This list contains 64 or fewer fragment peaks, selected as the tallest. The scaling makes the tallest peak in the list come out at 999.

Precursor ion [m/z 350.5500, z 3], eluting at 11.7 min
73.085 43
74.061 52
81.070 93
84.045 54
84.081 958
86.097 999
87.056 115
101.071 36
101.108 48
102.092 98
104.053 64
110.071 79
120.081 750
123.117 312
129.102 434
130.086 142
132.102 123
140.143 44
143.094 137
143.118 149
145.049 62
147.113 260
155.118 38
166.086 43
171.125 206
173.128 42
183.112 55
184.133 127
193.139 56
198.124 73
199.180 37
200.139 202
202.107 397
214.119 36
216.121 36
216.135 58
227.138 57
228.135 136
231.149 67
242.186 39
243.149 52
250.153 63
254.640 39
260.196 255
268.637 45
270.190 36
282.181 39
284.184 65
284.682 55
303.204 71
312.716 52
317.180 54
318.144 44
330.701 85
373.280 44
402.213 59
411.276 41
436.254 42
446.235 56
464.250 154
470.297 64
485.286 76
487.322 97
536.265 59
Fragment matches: 147.113 is y1; 74.061 is y1++; 260.196 is y2; 373.280 is y3; 487.322 is y4; 216.135 is b2; 317.180 is b3; 464.250 is b4; 129.102 is y1-H2O; 130.086 is y1-NH3; 242.186 is y2-H2O; 470.297 is y4-NH3; 198.124 is b2-H2O; 446.235 is b4-H2O; 101.108 is a1; 436.254 is a4; 84.081 is immonium K-NH3; 86.097 is immonium L/I; 87.056 is immonium N; 120.081 is immonium F
Candidates, best first:
  KSTFVNILK: 0.99
Modified residues: none | Molecular formula: C49H84N12O13 | Precursor mass error: +0.1 ppm | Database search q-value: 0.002 | Protein match: Deoxycytidine kinase (DCK, P27707) | Order not shown by the fragments: K1-S2

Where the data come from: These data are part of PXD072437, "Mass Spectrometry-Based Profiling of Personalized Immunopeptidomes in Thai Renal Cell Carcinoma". This one is from Homo sapiens. The sample: material: kidney tumour tissue; clinical group: renal cell carcinoma; extract: HLA class I immunopeptides (W6/32 immunoprecipitation); fraction: 5. No protease was added before measurement. Analysis was carried out on Q Exactive HF.